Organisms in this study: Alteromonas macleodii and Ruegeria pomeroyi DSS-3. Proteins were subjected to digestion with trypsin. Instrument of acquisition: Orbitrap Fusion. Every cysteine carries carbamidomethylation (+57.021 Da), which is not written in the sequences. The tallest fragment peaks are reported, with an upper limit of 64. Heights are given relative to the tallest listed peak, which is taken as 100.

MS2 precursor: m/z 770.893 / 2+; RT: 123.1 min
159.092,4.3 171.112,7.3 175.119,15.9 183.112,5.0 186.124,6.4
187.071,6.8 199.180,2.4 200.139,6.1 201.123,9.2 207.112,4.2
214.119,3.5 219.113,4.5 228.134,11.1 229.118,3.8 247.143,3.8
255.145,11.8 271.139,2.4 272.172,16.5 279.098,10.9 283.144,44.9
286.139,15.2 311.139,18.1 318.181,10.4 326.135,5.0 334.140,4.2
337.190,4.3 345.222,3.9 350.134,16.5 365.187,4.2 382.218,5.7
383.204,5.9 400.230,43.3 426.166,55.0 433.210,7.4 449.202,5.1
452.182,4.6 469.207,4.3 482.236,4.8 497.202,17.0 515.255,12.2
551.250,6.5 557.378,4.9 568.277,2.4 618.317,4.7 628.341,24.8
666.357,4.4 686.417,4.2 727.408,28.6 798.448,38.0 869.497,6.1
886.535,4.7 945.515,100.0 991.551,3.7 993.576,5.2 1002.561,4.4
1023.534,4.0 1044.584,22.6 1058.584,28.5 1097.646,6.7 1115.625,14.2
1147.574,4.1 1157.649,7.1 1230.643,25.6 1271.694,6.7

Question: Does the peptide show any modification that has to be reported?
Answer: No, nothing to report.

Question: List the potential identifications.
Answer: FYDAVFAVLDQPR (0.99)

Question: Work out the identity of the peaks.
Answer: 171.112 int(AV), 175.119 y1, 187.071 int(DA), 201.123 int(LD-CO), 219.113 int(FA), 229.118 int(LD), 247.143 int(VF), 255.145 y2-NH3, 272.172 y2, 279.098 int(YD), 283.144 a2, 286.139 int(DAV), 311.139 b2, 318.181 int(AVF), 350.134 int(YDA), 382.218 y3-H2O, 383.204 y3-NH3, 400.230 y3, 426.166 b3, 433.210 int(DAVF), 449.202 int(YDAV), 469.207 a4, 497.202 b4, 515.255 y4, 628.341 y5, 727.408 y6, 798.448 y7, 945.515 y8, 1044.584 y9, 1115.625 y10, 1230.643 y11

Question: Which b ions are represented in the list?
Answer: b2, b3 and b4.

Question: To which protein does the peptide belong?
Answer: Glyoxalase/fosfomycin resistance/dioxygenase domain-containing protein (SPO0922, Q5LUY0, Ruegeria pomeroyi), residues 18 to 30.

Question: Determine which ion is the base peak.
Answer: The peak at m/z 945.515 is y8: the last 8 residues (FAVLDQPR), charge 1+.

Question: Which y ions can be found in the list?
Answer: y1, y2, y3, y4, y5, y6, y7, y8, y9, y10 and y11.